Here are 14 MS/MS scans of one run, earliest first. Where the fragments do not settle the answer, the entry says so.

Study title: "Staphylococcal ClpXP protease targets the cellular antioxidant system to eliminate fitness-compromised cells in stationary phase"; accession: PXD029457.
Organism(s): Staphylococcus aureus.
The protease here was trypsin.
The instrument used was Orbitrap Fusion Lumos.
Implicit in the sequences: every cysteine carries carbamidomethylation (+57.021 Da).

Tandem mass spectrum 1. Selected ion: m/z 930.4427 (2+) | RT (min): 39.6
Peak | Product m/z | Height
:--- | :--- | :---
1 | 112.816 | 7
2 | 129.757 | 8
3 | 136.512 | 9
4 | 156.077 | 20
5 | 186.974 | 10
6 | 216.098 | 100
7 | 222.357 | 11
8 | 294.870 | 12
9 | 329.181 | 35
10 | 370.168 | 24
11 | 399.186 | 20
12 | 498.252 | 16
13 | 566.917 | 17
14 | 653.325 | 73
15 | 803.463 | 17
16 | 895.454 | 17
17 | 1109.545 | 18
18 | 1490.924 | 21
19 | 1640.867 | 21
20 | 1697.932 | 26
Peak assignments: 156.077 y1, 370.168 y3, 653.325 y6, 216.098 b2, 329.181 b3, 399.186 internal PSVD, 498.252 internal PSVDV
Sequences that fit: {"SQIYSTAVDNQPSVDVH": 0.90}
Modified residues: none

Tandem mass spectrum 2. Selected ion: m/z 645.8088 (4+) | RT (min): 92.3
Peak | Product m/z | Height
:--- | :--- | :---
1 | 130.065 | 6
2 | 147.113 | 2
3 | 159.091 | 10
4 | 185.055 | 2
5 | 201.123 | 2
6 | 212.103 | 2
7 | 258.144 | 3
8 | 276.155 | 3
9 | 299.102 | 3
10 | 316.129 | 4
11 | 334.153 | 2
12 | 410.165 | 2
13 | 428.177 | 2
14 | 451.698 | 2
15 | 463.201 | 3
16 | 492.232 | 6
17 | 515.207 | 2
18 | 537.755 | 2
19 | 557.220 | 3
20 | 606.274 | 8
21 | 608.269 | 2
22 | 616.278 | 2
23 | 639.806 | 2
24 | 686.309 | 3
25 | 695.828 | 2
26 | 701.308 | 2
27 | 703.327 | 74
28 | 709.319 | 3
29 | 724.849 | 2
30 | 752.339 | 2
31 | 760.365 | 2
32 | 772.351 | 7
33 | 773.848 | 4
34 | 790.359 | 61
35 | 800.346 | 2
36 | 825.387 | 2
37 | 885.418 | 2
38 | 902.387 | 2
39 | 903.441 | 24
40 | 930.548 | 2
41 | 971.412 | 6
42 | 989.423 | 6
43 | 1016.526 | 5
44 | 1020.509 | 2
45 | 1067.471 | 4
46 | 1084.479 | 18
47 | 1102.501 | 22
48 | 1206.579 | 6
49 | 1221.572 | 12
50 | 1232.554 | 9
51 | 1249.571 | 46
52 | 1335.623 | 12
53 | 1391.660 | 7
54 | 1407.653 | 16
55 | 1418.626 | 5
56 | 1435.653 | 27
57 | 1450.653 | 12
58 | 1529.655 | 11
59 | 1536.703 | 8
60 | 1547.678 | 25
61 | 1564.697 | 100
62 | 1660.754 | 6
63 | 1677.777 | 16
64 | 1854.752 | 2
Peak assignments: 147.113 y1, 276.155 y2, 492.232 y4, 606.274 y5, 703.327 y6, 790.359 y7, 903.441 y8, 1016.526 y9, 902.387 b9, 451.698 b9++, 989.423 b10, 1102.501 b11, 1249.571 b12, 1435.653 b13, 1564.697 b14, 1677.777 b15, 258.144 y2-H2O, 772.351 y7-H2O, 971.412 b10-H2O, 1232.554 b12-NH3, 1418.626 b13-NH3, 709.319 b13-H2O++, 1547.678 b14-NH3, 773.848 b14-H2O++, 1660.754 b15-NH3, 1221.572 a12, 1407.653 a13, 1536.703 a14, 201.123 internal SL, 212.103 internal PN, 316.129 internal WE, 334.153 internal FW, 428.177 internal PNSE, 463.201 internal FWE, 557.220 internal PNSEE, 159.091 imm. W
Sequences that fit: {"NN(+0.98)GGGHLNHSLFWELLSPNSEEK": 0.80, "N(+0.98)NGGGHLNHSLFWELLSPNSEEK": 0.10, "NNGGGHLN(+0.98)HSLFWELLSPNSEEK": 0.05}
The fragments leave the site open.

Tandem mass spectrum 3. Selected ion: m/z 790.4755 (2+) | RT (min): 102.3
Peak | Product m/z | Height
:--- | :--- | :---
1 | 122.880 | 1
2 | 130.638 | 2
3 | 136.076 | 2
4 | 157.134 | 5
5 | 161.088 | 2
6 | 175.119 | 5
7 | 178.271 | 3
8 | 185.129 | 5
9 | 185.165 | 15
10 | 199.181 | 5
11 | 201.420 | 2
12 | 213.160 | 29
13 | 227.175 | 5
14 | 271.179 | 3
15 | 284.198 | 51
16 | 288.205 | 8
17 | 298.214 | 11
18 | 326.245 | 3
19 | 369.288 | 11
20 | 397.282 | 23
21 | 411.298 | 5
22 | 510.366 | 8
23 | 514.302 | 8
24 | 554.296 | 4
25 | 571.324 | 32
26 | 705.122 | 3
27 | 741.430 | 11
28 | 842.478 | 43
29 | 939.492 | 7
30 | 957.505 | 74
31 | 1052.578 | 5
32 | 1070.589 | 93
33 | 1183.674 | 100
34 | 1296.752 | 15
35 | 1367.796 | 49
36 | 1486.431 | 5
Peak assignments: 175.119 y1, 288.205 y2, 514.302 y4, 571.324 y5, 741.430 y6, 842.478 y7, 957.505 y8, 1070.589 y9, 1183.674 y10, 1296.752 y11, 1367.796 y12, 213.160 b2, 284.198 b3, 397.282 b4, 510.366 b5, 271.179 y2-NH3, 554.296 y5-NH3, 939.492 y8-H2O, 1052.578 y9-H2O, 185.165 a2, 369.288 a4, 157.134 internal AI-CO, 185.129 internal AI, 199.181 internal IL-CO, 227.175 internal IL, 298.214 internal AIL, 411.298 internal AILL
Sequences that fit: {"IVAILLDTK(+42.01)GPEIR": 0.90}
Modified residues: acetylation on K9

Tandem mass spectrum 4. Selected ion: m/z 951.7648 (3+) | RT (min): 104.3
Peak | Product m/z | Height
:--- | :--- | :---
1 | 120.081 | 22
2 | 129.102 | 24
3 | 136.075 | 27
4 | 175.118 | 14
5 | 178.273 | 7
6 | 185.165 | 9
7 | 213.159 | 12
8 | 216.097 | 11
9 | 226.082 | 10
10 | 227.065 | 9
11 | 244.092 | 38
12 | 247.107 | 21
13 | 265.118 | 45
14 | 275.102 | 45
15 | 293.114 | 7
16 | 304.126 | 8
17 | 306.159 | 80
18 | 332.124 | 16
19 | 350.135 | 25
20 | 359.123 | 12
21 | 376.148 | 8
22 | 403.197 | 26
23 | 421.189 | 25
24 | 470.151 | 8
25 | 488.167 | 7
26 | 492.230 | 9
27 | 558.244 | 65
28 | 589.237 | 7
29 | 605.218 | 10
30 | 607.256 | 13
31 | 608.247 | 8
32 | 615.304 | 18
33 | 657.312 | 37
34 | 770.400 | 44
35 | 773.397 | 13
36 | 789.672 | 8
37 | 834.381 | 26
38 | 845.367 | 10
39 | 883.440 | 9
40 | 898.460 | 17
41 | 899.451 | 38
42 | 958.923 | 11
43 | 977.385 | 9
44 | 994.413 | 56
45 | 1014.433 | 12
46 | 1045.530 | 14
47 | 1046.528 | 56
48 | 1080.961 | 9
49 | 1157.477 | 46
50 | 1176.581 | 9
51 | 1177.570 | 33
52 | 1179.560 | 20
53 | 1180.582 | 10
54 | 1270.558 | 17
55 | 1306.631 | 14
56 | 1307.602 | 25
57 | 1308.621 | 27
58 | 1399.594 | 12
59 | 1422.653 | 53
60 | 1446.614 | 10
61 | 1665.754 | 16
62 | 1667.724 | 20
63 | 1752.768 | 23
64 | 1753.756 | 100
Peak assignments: 492.230 y4, 607.256 y5, 834.381 y7, 994.413 y8, 1157.477 y9, 1270.558 y10, 1399.594 y11, 213.159 b2, 1307.602 b13, 129.102 y1-H2O, 589.237 y5-H2O, 977.385 y8-NH3, 185.165 a2, 120.081 imm. F, 136.075 imm. Y
Sequences that fit: {"VILSQSGYTGEDGFEIYCNIDDTEK": 0.90}
Modified residues: only the fixed ones

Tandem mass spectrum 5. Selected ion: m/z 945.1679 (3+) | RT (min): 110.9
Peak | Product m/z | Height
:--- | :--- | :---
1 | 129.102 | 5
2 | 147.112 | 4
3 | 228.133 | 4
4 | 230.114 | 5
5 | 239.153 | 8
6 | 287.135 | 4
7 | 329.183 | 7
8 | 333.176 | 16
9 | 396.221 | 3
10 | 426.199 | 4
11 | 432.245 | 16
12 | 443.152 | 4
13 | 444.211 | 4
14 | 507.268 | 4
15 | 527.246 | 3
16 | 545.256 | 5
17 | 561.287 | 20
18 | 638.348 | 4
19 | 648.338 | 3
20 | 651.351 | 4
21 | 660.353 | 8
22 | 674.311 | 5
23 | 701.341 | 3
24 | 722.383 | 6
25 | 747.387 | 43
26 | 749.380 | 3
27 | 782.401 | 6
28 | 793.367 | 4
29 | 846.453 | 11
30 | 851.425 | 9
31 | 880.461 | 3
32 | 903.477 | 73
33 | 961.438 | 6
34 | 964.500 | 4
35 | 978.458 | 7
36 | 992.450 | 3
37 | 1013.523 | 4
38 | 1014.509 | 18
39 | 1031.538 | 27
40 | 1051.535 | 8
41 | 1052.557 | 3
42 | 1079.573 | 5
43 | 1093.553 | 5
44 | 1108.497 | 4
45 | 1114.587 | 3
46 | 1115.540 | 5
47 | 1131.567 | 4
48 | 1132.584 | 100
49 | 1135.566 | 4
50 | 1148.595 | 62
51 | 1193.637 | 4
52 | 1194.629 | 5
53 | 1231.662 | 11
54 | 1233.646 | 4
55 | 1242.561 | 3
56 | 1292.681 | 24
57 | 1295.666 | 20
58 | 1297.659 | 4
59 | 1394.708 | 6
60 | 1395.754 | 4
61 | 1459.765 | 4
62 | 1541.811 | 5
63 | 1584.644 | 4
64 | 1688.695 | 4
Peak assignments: 147.112 y1, 651.351 y6, 722.383 y7, 851.425 y8, 964.500 y9, 1051.535 y10, 1148.595 y11, 1295.666 y12, 648.338 y12++, 1394.708 y13, 1541.811 y14, 396.221 b4, 1079.573 b11, 1193.637 b12, 1292.681 b13, 129.102 y1-H2O, 1131.567 y11-NH3, 638.348 b13-NH3++
Sequences that fit: {"K(+42.01)APGAKLQGDANVFVFPSLEAGNIGYK": 0.40}

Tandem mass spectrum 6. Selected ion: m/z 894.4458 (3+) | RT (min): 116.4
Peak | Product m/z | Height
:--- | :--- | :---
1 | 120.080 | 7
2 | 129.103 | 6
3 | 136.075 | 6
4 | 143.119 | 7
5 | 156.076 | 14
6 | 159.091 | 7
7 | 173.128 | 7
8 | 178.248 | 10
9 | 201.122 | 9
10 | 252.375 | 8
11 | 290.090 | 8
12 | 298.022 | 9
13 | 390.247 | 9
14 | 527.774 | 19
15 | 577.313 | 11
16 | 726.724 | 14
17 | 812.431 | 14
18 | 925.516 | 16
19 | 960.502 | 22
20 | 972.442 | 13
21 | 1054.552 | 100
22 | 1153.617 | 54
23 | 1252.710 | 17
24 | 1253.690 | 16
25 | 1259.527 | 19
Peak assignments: 156.076 y1, 1259.527 y11, 812.431 b7, 925.516 b8, 1054.552 b9, 527.774 b9++, 1153.617 b10, 577.313 b10++, 1252.710 b11
Sequences that fit: {"RIQEVEGLEVVAVNDLTDDDMLAH": 0.90}
Modified residues: none

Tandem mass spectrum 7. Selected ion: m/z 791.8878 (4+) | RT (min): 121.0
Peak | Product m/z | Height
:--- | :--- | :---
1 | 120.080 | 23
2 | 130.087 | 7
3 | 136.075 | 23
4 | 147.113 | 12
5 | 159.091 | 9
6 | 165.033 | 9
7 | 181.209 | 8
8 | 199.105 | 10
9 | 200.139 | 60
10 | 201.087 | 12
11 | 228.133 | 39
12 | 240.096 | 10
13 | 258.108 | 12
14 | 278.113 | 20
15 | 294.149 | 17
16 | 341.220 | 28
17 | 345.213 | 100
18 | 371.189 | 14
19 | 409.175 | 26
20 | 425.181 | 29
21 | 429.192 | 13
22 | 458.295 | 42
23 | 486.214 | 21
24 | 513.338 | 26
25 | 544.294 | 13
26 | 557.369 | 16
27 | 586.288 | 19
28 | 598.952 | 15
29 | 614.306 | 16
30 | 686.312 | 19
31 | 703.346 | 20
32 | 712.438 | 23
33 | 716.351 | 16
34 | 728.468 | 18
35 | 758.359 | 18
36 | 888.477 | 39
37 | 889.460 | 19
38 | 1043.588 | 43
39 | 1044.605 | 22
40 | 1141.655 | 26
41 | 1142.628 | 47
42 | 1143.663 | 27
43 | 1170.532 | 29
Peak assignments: 147.113 y1, 513.338 y5, 712.438 y8, 1142.628 y14, 258.108 b2, 371.189 b3, 686.312 b6, 1170.532 b11, 130.087 y1-NH3, 200.139 y2-H2O, 240.096 b2-H2O, 120.080 imm. F
Sequences that fit: {"EQIEDAIQGADM(+15.99)VFVTAGMGGGTGTGAAPVVAK": 0.65, "EQIEDAIQGADMVFVTSGMGGGTGTGAAPVVAK": 0.25}
The fragments do not clearly separate these candidates.

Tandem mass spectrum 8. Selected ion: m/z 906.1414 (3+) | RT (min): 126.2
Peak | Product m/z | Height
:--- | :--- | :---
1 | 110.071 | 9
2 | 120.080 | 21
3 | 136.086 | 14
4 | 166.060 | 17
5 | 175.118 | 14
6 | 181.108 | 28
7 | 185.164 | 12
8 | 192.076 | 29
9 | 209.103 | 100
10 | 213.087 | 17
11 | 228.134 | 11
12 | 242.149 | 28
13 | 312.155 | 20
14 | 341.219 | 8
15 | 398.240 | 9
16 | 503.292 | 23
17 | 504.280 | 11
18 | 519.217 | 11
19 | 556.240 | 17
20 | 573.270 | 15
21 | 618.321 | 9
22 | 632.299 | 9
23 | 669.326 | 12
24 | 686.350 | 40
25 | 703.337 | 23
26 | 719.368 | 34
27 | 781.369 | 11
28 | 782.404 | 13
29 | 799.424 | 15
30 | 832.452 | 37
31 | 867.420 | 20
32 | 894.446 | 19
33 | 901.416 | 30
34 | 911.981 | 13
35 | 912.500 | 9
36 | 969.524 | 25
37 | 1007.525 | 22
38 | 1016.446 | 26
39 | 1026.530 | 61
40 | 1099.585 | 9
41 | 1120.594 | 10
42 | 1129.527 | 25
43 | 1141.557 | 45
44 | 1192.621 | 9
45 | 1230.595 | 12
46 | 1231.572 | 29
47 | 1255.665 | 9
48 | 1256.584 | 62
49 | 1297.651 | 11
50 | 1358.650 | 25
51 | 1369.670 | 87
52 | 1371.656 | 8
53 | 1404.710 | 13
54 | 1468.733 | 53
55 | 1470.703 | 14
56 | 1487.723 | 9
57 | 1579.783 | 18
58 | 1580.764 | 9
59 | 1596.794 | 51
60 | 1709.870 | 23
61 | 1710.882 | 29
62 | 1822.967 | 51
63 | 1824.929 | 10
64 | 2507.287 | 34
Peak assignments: 175.118 y1, 503.292 y4, 618.321 y5, 719.368 y6, 832.452 y7, 1026.530 y9, 1141.557 y10, 1256.584 y11, 1369.670 y12, 1468.733 y13, 1596.794 y14, 1709.870 y15, 1822.967 y16, 911.981 y16++, 209.103 b2, 781.369 b7, 894.446 b8, 1007.525 b9, 1579.783 y14-NH3, 181.108 a2, 213.087 internal PD, 228.134 internal NI, 242.149 internal LQ, 312.155 internal PDV, 341.219 internal NIL, 573.270 internal PDVFN, 686.350 internal PDVFNI, 110.071 imm. H, 120.080 imm. F, 1710.882 y15 iso1
Sequences that fit: {"AHPDVFNILLQVLDDGHLTDTK(+42.01)GR": 0.85}
Modified residues: acetylation on K22

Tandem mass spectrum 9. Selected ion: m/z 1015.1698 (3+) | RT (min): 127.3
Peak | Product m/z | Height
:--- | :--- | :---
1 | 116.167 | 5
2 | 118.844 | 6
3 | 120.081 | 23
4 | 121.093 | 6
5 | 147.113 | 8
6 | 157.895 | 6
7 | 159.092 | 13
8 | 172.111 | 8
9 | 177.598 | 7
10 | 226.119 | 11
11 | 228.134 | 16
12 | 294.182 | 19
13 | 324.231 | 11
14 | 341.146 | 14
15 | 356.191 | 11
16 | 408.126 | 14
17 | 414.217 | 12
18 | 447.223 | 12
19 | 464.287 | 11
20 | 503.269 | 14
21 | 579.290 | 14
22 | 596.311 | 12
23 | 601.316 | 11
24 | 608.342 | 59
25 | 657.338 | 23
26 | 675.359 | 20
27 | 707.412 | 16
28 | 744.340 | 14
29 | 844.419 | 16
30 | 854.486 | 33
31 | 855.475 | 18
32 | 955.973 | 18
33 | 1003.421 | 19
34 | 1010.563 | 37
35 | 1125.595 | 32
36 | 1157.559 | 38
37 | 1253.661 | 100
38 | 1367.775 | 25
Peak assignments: 147.113 y1, 294.182 y2, 464.287 y4, 608.342 y6, 707.412 y7, 854.486 y8, 1010.563 y10, 1125.595 y11, 1253.661 y13, 503.269 b6, 675.359 b8, 1157.559 b13, 657.338 b8-H2O, 226.119 internal PQ, 228.134 internal GVA, 341.146 internal PQD, 408.126 internal MM(+15.99)E, 120.081 imm. F
Sequences that fit: {"FAAGGVATPQDAALMM(+15.99)ELGADGVFVGSGIFK": 0.55, "FAAGGVATPQDAALM(+15.99)MELGADGVFVGSGIFK": 0.35}
The fragments leave the site open.

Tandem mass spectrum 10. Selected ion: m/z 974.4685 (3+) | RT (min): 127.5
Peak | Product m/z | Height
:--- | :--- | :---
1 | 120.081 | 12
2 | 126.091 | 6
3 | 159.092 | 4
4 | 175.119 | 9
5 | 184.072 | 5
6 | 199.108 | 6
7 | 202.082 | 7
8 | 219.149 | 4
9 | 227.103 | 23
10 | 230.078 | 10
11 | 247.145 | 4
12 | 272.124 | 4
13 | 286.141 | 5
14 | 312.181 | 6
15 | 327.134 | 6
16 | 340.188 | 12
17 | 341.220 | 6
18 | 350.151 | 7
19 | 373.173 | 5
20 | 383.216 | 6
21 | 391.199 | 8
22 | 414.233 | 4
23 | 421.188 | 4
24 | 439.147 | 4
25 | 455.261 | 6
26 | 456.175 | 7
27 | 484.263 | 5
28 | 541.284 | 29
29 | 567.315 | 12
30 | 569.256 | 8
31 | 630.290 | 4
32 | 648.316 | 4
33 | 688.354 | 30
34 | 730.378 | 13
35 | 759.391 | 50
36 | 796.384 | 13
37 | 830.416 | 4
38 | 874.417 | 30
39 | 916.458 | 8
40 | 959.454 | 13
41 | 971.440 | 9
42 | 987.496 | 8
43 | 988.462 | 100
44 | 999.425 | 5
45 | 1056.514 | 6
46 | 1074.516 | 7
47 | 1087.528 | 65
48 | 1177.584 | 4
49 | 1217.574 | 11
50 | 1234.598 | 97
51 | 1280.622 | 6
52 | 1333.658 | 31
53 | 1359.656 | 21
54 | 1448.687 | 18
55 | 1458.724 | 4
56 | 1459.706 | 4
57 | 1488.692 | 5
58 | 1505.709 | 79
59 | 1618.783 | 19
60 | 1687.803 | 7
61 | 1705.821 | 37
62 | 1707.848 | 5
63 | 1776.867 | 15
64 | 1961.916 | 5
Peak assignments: 175.119 y1, 312.181 y2, 383.216 y3, 484.263 y4, 541.284 y5, 688.354 y6, 759.391 y7, 874.417 y8, 988.462 y9, 1087.528 y10, 1234.598 y11, 1333.658 y12, 1448.687 y13, 1505.709 y14, 1618.783 y15, 1705.821 y16, 1776.867 y17, 230.078 b2, 327.134 b3, 456.175 b4, 569.256 b5, 796.384 b7, 959.454 b8, 1687.803 b15, 971.440 y9-NH3, 1217.574 y11-NH3, 1488.692 y14-NH3, 439.147 b4-NH3, 202.082 a2, 199.108 internal PE-CO, 219.149 internal VF-CO, 227.103 internal PE, 247.145 internal VF, 272.124 internal GDV, 286.141 internal LGD, 340.188 internal PEL, 341.220 internal LGK(+42.01), 350.151 internal YW, 373.173 internal SLGD, 391.199 internal GK(+42.01)Y, 421.188 internal YWA, 567.315 internal PELGK(+42.01), 730.378 internal PELGK(+42.01)Y, 120.081 imm. F, 126.091 imm. K(ac)-NH3, 159.092 imm. W
Sequences that fit: {"NDPELGK(+42.01)YWASLGDVFVNDAFGTAHR": 0.90}
Modified residues: acetylation on K7

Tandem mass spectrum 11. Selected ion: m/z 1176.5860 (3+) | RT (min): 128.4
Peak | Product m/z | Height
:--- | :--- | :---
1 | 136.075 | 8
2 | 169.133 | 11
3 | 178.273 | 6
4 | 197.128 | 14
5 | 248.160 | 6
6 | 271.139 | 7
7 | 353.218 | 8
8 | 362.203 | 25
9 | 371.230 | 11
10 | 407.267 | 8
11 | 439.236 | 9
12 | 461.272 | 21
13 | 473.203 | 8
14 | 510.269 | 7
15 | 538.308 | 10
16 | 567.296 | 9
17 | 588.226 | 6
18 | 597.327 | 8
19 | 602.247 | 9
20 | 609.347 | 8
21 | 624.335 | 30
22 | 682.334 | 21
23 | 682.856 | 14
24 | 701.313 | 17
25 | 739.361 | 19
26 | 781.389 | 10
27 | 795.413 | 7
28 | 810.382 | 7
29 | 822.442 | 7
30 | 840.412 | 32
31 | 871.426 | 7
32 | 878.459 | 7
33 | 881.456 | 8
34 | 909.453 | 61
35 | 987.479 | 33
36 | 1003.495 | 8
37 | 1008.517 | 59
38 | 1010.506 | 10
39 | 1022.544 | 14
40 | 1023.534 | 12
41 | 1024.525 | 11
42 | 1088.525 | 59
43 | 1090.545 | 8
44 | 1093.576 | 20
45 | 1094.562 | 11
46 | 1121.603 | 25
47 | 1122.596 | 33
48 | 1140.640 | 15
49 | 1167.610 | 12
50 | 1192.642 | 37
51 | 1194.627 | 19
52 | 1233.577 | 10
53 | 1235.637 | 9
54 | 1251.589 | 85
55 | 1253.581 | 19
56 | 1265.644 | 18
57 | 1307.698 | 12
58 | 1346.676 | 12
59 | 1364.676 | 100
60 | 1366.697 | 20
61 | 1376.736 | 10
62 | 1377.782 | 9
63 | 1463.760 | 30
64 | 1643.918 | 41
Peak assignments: 248.160 y2, 362.203 y3, 461.272 y4, 624.335 y5, 739.361 y6, 840.412 y7, 987.479 y8, 1088.525 y9, 1251.589 y10, 1364.676 y11, 197.128 b2, 407.267 b4, 538.308 b5, 609.347 b6, 781.389 b8, 909.453 b9, 1008.517 b10, 1121.603 b11, 1192.642 b12, 1233.577 y10-H2O, 1346.676 b14-NH3, 169.133 a2, 881.456 a9, 271.139 internal NGV, 439.236 internal PPIM, 567.296 internal PPIMAG, 136.075 imm. Y
Sequences that fit: {"VPPIMAGDQVLANGVIDSDGNVIYTFTDYVNTK as its M+1 isotope": 0.80, "VPPIMAGDQVLAN(+0.98)GVIDSDGNVIYTFTDYVNTK": 0.15}
The extra dalton could be deamidation or an isotope peak.

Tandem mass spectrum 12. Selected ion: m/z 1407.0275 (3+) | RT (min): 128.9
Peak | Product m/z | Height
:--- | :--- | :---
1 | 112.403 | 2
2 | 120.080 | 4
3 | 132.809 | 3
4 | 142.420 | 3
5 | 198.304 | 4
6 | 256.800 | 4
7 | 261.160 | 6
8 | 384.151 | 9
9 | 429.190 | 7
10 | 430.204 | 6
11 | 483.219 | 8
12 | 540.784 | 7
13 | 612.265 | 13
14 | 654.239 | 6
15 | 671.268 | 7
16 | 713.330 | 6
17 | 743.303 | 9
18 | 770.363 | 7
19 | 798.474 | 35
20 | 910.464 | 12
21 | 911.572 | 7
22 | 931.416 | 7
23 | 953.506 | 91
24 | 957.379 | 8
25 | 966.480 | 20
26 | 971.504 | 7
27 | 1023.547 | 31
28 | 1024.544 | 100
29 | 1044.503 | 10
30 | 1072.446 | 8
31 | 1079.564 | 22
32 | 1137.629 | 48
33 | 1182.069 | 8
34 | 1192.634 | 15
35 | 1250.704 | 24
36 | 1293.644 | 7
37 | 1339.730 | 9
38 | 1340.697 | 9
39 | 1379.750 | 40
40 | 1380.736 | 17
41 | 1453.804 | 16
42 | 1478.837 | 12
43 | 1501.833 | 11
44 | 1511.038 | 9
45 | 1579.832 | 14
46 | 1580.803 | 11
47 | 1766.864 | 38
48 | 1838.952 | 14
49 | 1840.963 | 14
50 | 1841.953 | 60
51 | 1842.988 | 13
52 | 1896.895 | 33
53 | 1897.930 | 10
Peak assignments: 430.204 y4, 953.506 y9, 1024.544 y10, 1137.629 y11, 1250.704 y12, 1379.750 y13, 910.464 b9, 1023.547 b10, 1766.864 b17, 384.151 internal PGDN, 483.219 internal PGDNV, 612.265 internal PGDNVE
Sequences that fit: {"TTDVTGVVHLPEGTEMVMPGDNVEMTVELIAPIAIED(-18.01)GTR": 0.20, "TTDVTGVVHLPEGTEMVMPGDNVEMTVELIAPIAIEDGT(-18.01)R": 0.15}
The fragments leave the site open.

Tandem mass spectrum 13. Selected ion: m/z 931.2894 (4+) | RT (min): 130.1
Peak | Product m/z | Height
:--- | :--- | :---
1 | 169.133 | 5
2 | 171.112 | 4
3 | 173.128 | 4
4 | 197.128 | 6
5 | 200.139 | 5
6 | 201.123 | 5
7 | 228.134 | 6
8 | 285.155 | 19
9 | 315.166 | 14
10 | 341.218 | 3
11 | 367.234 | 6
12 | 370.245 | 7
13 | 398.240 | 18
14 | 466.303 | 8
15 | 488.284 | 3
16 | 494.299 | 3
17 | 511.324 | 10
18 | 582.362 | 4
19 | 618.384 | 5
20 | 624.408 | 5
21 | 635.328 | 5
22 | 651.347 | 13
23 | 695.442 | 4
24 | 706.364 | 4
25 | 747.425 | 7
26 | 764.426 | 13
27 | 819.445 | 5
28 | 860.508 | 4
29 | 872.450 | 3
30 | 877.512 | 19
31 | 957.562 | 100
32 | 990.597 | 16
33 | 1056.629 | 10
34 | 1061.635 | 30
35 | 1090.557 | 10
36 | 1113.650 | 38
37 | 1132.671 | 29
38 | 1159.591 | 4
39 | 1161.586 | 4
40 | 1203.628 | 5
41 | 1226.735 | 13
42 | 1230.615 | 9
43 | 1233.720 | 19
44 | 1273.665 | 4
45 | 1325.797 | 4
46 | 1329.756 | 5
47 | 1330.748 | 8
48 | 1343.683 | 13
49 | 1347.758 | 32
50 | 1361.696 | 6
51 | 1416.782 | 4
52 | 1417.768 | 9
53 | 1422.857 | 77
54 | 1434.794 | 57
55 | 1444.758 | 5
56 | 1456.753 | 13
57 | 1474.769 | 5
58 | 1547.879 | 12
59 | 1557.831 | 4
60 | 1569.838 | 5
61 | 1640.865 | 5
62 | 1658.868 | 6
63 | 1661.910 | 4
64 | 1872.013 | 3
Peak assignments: 618.384 y5, 747.425 y6, 860.508 y7, 957.562 y8, 1056.629 y9, 1113.650 y10, 1226.735 y11, 1325.797 y12, 1422.857 y13, 171.112 b2, 285.155 b3, 398.240 b4, 511.324 b5, 624.408 b6, 695.442 b7, 1329.756 b15, 1872.013 b21, 494.299 b5-NH3, 370.245 a4, 169.133 internal PV-CO, 173.128 internal SL-CO, 197.128 internal PV, 200.139 internal IN-CO, 201.123 internal SL, 228.134 internal IN, 341.218 internal INI, 367.234 internal PVIG, 466.303 internal PVIGV, 1330.748 b15 iso1
Sequences that fit: {"GINIIIAGAGGAAHLPGMVASLTTLPVIGVPIETK(+42.01)SLK": 0.40}

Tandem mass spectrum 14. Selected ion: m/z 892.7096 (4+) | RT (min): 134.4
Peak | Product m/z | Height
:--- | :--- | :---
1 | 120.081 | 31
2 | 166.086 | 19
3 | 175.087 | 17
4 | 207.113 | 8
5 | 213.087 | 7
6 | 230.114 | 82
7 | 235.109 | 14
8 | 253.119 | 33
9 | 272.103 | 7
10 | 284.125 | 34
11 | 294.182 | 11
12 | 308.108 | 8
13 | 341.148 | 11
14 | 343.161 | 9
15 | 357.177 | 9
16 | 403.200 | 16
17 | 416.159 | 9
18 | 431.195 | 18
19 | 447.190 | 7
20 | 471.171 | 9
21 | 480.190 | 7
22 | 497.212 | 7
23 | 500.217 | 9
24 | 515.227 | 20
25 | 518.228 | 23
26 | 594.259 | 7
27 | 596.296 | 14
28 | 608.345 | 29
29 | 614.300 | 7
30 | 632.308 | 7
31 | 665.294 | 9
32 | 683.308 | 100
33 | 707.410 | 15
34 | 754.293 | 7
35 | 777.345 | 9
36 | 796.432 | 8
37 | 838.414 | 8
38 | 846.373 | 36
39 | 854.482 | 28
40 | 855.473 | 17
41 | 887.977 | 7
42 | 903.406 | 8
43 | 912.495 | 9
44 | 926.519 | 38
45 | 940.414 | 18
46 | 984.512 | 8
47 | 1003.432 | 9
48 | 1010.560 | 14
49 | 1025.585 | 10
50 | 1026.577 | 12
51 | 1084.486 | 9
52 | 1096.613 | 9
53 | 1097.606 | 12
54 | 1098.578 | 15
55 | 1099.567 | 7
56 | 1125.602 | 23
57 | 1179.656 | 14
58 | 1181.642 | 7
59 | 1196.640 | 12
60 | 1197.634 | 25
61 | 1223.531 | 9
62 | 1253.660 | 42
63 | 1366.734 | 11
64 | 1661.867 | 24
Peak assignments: 294.182 y2, 608.345 y6, 707.410 y7, 854.482 y8, 1010.560 y10, 1125.602 y11, 1196.640 y12, 1253.660 y13, 1366.734 y14, 926.519 b10, 1025.585 b11, 1096.613 b12, 1179.656 b13-H2O, 1661.867 b18-H2O, 341.148 internal PQD, 343.161 internal ADGV, 357.177 internal LGAD, 431.195 internal MELG, 120.081 imm. F, 1197.634 y12 iso1
Sequences that fit: {"LPVVNFAAGGVATPQDAALM(+15.99)MELGADGVFVGSGIFK as its M+2 isotope": 0.45, "LPVVNFAAGGVATPQDAALMM(+15.99)ELGADGVFVGSGIFK as its M+2 isotope": 0.45}
The fragments leave the site open.